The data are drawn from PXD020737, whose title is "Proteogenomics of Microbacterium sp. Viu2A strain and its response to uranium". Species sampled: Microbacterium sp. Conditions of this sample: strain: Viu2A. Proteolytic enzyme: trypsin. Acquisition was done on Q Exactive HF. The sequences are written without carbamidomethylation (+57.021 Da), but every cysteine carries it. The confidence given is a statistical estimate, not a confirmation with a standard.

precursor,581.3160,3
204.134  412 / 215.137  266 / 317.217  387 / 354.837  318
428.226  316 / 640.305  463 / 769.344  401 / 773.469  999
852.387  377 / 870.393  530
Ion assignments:
y2 +GK 204.134
y3 +I 317.217
y7 773.469
b4 428.226
b6 +PD 640.305
b7 +E 769.344
b8 +T 870.393
b8-H2O 852.387
int LT 215.137
Matches:
* N[+0.9840]GRVPDETVELTLIGK (confidence 0.85)
Formula: C75H128N20O27; Calculated mass: 1740.9258 Da; Precursor error: +0.2 ppm; Matched intensity: 93%; Backbone bonds with an ion: 7 of 15; Residues the ladder does not order: N1-V4, P5-D6, E10-L13, G15-K16